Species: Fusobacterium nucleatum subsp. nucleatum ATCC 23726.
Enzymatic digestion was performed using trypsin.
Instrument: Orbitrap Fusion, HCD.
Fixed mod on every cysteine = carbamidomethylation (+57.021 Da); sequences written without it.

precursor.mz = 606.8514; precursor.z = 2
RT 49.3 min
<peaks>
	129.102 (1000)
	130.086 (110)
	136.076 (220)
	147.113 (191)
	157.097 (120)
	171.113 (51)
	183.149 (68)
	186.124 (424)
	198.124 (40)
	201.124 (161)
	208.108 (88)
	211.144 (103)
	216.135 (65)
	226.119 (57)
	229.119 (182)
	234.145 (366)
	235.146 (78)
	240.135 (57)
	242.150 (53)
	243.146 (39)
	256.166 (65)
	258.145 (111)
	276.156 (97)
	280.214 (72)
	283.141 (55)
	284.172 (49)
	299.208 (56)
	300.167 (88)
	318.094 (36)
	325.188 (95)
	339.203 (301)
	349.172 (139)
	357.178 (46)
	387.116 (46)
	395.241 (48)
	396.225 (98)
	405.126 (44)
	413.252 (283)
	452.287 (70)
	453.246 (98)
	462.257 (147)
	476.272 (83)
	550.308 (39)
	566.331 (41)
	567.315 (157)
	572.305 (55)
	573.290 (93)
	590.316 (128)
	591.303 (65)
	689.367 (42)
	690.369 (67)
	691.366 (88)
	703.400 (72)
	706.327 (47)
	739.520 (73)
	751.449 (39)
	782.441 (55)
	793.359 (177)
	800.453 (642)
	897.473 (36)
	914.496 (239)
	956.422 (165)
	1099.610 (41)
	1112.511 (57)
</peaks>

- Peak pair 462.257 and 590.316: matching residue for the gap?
  Measured gap 128.059 versus residue mass 128.059: a match to glutamine (Q).

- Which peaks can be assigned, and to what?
  147.11 y1 +K, 234.15 y2 +S, 349.17 y3 +D, 462.26 y4 +I, 590.32 y5 +Q, 703.40 y6 +L, 800.45 y7 +P, 914.50 y8 +N, 1099.61 y10 +GK, 550.31 y10²⁺, 171.11 b2 +IG, 299.21 b3 +K, 413.25 b4 +N, 751.45 b7 +PLQ, 129.10 y1-H2O, 130.09 y1-NH3, 216.14 y2-H2O, 572.31 y5-H2O, 573.29 y5-NH3, 782.44 y7-H2O, 897.47 y8-NH3, 395.24 b4-H2O, 396.23 b4-NH3, 300.17 internal GKN, 325.19 internal NPL, 339.20 internal PLQ, 357.18 internal QID, 452.29 internal PLQI, 453.25 internal NPLQ, 567.32 internal PLQID

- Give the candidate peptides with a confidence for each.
  IGKNPLQIDSK
How sure: 0.99
Lower-ranked matches: -

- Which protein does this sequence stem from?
  Pyruvate synthase (HMPREF3221_01641, A0A133NR24), residues 654 to 664; it is shared, with other genes numbering 1.

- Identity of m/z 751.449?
  The peak at m/z 751.449 belongs to b7, i.e. the first 7 residues (IGKNPLQ), charge 1+.

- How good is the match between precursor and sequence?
  Error in ppm: +0.7 (calculated m/z 606.8510).